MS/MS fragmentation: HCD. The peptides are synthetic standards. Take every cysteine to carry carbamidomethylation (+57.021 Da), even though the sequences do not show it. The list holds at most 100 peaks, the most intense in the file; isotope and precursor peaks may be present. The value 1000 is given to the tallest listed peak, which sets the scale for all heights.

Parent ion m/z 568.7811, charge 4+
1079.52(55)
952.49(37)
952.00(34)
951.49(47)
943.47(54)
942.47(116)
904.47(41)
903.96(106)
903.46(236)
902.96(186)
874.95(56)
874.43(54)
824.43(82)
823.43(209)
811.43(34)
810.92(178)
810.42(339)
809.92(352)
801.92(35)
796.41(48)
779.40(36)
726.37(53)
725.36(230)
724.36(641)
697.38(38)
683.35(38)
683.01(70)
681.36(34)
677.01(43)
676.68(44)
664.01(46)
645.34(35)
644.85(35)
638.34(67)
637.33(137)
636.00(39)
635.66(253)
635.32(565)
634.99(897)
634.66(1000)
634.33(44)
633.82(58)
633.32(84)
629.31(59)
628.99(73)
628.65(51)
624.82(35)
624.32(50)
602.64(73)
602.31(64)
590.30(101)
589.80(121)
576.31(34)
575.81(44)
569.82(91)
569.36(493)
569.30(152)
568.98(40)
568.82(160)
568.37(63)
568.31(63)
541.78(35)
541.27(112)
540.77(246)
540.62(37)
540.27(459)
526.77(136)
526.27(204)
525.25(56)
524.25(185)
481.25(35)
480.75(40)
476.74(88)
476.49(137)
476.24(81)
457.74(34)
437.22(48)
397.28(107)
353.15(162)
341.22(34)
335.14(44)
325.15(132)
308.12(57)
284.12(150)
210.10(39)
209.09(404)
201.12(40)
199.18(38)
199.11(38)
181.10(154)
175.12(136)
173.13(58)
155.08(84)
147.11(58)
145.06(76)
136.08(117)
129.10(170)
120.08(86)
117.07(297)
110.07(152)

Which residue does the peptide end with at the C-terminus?
R, that is, arginine.

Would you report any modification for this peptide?
No reportable modification.

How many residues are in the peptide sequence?
It has 20 residues.

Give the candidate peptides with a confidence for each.
EPGSPGEPERLYHVSISFDR [0.99]

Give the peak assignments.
[(175.12, "y1"), (437.22, "y3"), (524.25, "y4"), (637.33, "y5"), (724.36, "y6"), (823.43, "y7"), (480.75, "y8++"), (809.92, "y13++"), (874.43, "y14++"), (902.96, "y15++"), (602.31, "y15+++"), (951.49, "y16++"), (634.66, "y16+++"), (284.12, "b3"), (942.47, "y8-H2O"), (209.09, "b2-H2O"), (353.15, "b4-H2O"), (199.11, "a2"), (117.07, "internal GS-CO"), (145.06, "internal GS"), (155.08, "internal PG"), (173.13, "internal SI-CO"), (201.12, "internal SI"), (796.41, "internal PERLYH"), (110.07, "imm. H"), (120.08, "imm. F"), (136.08, "imm. Y"), (210.10, "b2-H2O isotope"), (481.25, "y8++ isotope"), (525.25, "y4 isotope"), (602.64, "y15+++ isotope"), (634.99, "y16+++ isotope"), (635.32, "y16+++ 2nd isotope"), (635.66, "y16+++ 3rd isotope"), (638.34, "y5 isotope"), (725.36, "y6 isotope"), (726.37, "y6 2nd isotope"), (810.42, "y13++ isotope"), (810.92, "y13++ 2nd isotope"), (824.43, "y7 isotope"), (903.46, "y15++ isotope"), (903.96, "y15++ 2nd isotope"), (943.47, "y8-H2O isotope"), (952.00, "y16++ isotope"), (952.49, "y16++ 2nd isotope")]

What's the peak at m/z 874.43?
m/z 874.43 represents y14++, namely the last 14 residues (EPERLYHVSISFDR), charge 2+.

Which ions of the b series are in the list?
b3.